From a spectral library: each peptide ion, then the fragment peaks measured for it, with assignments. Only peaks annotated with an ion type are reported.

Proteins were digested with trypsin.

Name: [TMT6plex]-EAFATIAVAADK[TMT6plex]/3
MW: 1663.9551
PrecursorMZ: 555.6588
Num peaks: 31
115.087 5 AA-CO internal
120.081 5 Imm-F
143.081 4 AA internal
143.118 14 AV-CO internal
171.112 13 AV internal
185.128 2 IA internal
187.143 3 TI-CO internal
215.138 2 TI internal
230.170 39 cleaved tag
242.150 3 AVA internal
331.217 2 a1
359.212 7 b1
376.275 73 y1
402.254 2 a2
430.249 16 b2
491.302 45 y2
549.322 5 a3
562.338 64 y3
577.317 30 b3
620.360 3 a4
633.375 57 y4
648.354 42 b4
721.407 6 a5
731.391 86 b5-H2O
732.448 9 y5
749.401 100 b5
803.479 7 y6
834.489 3 a6
844.474 10 b6-H2O
862.485 19 b6
933.521 28 b7
P(correct): 99%

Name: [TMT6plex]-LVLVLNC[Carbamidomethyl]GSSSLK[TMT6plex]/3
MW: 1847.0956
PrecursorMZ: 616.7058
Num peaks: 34
133.043 12 Imm-C(cam)
147.076 2 SS-CO internal
157.060 3 SS-H2O internal
175.071 2 SS internal
213.159 2 VL internal
218.059 5 C[Carbamidomethyl]G internal
228.134 9 LN internal
230.170 29 cleaved tag
275.080 6 NC[Carbamidomethyl] internal
287.080 3 C[Carbamidomethyl]GS-H2O internal
305.091 4 C[Carbamidomethyl]GS internal
315.258 7 a1
343.253 21 b1
376.275 60 y1
414.327 4 a2
442.321 36 b2
489.359 32 y2
527.411 4 a3
555.405 86 b3
558.380 3 y3-H2O
576.390 31 y3
626.479 6 a4
645.412 2 y4-H2O
654.473 100 b4
663.422 26 y4
732.443 2 y5-H2O
739.564 2 a5
750.454 12 y5
767.557 35 b5
789.464 3 y6-H2O
807.475 18 y6
853.605 2 a6
881.599 12 b6
967.503 3 y7
P(correct): 99%

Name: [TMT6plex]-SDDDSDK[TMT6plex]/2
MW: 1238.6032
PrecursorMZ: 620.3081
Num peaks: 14
230.170 100 cleaved tag
317.201 9 b1
376.276 79 y1
432.229 26 b2
547.256 43 b3
578.335 41 y3
611.301 7 precursor-H2O 2+
611.806 10 precursor-H2O 2+ M+1
662.282 42 b4
693.362 20 y4
749.317 9 b5
808.391 7 y5
864.341 37 b6
923.415 7 y6
P(correct): 99%

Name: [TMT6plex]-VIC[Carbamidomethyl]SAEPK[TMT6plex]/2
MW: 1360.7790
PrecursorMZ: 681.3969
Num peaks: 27
230.170 81 cleaved tag
274.122 2 IC[Carbamidomethyl] internal
301.096 1 C[Carbamidomethyl]SA-H2O internal
301.243 33 a1
319.106 2 C[Carbamidomethyl]SA internal
329.238 51 b1
376.275 18 y1
414.326 4 a2
442.321 22 b2
448.149 2 C[Carbamidomethyl]SAE internal
473.327 100 y2
574.358 4 a3
584.359 6 y3-H2O
602.355 12 b3
661.388 3 a4
671.373 2 b4-H2O
672.393 3 precursor-H2O 2+
673.406 6 y4
689.383 11 b4
732.425 5 a5
742.412 3 b5-H2O
760.427 20 b5
861.468 8 a6
889.462 30 b6
902.458 1 y6-H2O
920.469 12 y6
1033.552 11 y7
P(correct): 99%